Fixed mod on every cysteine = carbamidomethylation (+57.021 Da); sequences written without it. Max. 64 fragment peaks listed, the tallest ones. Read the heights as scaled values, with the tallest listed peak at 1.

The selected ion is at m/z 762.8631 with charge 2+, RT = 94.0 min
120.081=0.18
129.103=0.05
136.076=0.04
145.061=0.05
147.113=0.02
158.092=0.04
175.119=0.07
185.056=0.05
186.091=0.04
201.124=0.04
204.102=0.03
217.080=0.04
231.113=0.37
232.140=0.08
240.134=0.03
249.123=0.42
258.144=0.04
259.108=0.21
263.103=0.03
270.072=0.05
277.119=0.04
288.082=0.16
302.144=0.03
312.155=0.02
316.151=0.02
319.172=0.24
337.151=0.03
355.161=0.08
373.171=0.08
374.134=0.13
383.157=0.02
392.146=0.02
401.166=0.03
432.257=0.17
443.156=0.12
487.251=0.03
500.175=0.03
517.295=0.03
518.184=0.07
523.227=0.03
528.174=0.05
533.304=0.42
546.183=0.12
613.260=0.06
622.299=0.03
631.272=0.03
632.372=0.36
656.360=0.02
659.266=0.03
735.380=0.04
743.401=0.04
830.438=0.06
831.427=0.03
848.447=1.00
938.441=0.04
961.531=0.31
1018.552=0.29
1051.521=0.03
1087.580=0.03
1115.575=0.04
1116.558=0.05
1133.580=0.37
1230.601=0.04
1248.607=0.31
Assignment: EFDN(deam)GLSEVTLSGR
Conf.: 99%
Runners-up: none in contention
Theoretical neutral mass: 1523.7104 Da; Error: +0.8 ppm; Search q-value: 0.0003; Order not fixed by the main ion series: E1-F2, S7-E8
Fragment assignments:
  175.12 y1
  232.14 y2
  319.17 y3
  432.26 y4
  533.30 y5
  632.37 y6
  848.45 y8
  961.53 y9
  1018.55 y10
  1133.58 y11
  1248.61 y12
  277.12 b2
  392.15 b3
  158.09 y1-NH3
  302.14 y3-NH3
  743.40 y7-H2O
  830.44 y8-H2O
  831.43 y8-NH3
  1115.58 y11-H2O
  1116.56 y11-NH3
  1230.60 y12-H2O
  259.11 b2-H2O
  374.13 b3-H2O
  546.18 b5-H2O
  659.27 b6-H2O
  249.12 a2
  145.06 int SG
  201.12 int LS
  217.08 int SE
  240.13 int GLS-H2O
  258.14 int GLS
  263.10 int FD
  288.08 int DN(deam)G
  316.15 int SEV
  373.17 int N(deam)GLS
  401.17 int DN(deam)GL
  120.08 immonium F

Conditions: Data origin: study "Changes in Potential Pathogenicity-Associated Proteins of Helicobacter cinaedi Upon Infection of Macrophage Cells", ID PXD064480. Origin (species): Helicobacter cinaedi CCUG 18818 = ATCC BAA-847. The sample: strain: ATCC BAA-847. The proteins were cleaved with trypsin. Mass spectrometer: Q Exactive HF.